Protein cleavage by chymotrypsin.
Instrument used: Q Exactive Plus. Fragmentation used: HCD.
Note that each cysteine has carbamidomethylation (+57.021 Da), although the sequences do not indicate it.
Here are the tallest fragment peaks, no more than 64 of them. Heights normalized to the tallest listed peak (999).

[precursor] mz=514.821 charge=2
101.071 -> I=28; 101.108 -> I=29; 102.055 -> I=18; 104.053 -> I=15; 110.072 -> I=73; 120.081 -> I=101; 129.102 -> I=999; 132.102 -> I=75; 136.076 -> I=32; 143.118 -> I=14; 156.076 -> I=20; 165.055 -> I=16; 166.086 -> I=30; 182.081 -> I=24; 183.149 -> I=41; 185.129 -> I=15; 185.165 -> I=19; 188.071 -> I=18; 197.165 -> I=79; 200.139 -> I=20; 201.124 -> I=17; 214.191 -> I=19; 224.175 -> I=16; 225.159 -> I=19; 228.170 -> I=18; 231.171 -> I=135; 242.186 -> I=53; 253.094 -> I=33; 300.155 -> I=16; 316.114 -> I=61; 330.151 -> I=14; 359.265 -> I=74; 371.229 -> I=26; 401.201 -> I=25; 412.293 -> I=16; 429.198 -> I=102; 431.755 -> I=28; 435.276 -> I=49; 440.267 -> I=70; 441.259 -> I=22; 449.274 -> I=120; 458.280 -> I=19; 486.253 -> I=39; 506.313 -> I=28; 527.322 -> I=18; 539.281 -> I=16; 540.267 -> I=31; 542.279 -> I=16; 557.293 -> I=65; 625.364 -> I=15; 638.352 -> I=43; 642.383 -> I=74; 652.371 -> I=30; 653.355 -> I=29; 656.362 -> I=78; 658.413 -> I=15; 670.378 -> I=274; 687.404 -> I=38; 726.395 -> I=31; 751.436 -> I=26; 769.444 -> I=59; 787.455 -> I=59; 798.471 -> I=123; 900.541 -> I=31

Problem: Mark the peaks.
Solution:
- 101.108: a1
- 102.055: Imm-E
- 132.102: y1
- 214.191: a2
- 224.175: b2-H2O
- 225.159: b2-NH3
- 231.171: y2
- 242.186: b2
- 300.155: internal DAI
- 316.114: internal EDA
- 359.265: y3
- 371.229: b3
- 412.293: internal AIKV
- 429.198: internal IEDA
- 440.267: b8-H2O++
- 449.274: b8++
- 486.253: b4
- 506.313: precursor-NH3++
- 539.281: b5-H2O
- 540.267: b5-NH3
- 557.293: b5
- 642.383: a6
- 652.371: b6-H2O
- 653.355: b6-NH3
- 658.413: y6
- 670.378: b6
- 769.444: y7-H2O
- 787.455: y7
- 798.471: b7
- 900.541: y8

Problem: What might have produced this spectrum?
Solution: KIEDAIKVL
Assignment confidence: high

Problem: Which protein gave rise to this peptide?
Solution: Diphosphoinositol polyphosphate phosphohydrolase 1 (NUDT3, O95989), residues 121 to 129.

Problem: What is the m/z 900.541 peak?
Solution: m/z 900.541 corresponds to y8, i.e. the last 8 residues (IEDAIKVL), charge 1+.